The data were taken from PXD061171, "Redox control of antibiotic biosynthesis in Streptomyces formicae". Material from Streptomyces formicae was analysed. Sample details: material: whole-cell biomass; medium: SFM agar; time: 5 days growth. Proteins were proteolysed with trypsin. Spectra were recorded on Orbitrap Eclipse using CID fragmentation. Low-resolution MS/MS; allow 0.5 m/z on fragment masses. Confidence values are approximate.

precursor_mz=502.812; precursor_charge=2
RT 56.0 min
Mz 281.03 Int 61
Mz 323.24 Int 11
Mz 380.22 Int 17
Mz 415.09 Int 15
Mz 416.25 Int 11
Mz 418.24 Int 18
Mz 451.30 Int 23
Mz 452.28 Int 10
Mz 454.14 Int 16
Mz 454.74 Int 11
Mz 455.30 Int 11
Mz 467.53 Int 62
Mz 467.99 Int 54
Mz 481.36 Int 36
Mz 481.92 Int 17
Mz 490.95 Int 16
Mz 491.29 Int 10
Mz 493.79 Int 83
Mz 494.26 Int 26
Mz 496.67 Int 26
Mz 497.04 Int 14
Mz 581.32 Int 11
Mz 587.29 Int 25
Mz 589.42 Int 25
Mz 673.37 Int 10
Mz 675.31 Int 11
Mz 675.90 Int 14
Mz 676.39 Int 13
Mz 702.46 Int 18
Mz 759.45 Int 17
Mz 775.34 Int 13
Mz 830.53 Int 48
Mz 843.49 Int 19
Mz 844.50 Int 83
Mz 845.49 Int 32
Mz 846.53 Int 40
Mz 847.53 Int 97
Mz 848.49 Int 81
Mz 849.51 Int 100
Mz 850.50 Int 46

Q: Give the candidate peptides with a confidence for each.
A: (tmtpro)-LGNLGAR, probability 0.98

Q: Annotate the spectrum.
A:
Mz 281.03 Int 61 ?
Mz 323.24 Int 11 ?
Mz 380.22 Int 17 ?
Mz 415.09 Int 15 ?
Mz 416.25 Int 11 y4
Mz 418.24 Int 18 b1
Mz 451.30 Int 23 ?
Mz 452.28 Int 10 ?
Mz 454.14 Int 16 ?
Mz 454.74 Int 11 ?
Mz 455.30 Int 11 ?
Mz 467.53 Int 62 ?
Mz 467.99 Int 54 ?
Mz 481.36 Int 36 ?
Mz 481.92 Int 17 ?
Mz 490.95 Int 16 ?
Mz 491.29 Int 10 ?
Mz 493.79 Int 83 parent-H2O 2+
Mz 494.26 Int 26 ?
Mz 496.67 Int 26 ?
Mz 497.04 Int 14 ?
Mz 581.32 Int 11 ?
Mz 587.29 Int 25 y6
Mz 589.42 Int 25 b3
Mz 673.37 Int 10 ?
Mz 675.31 Int 11 ?
Mz 675.90 Int 14 ?
Mz 676.39 Int 13 ?
Mz 702.46 Int 18 b4
Mz 759.45 Int 17 b5
Mz 775.34 Int 13 ?
Mz 830.53 Int 48 b6
Mz 843.49 Int 19 ?
Mz 844.50 Int 83 ?
Mz 845.49 Int 32 ?
Mz 846.53 Int 40 ?
Mz 847.53 Int 97 ?
Mz 848.49 Int 81 ?
Mz 849.51 Int 100 ?
Mz 850.50 Int 46 ?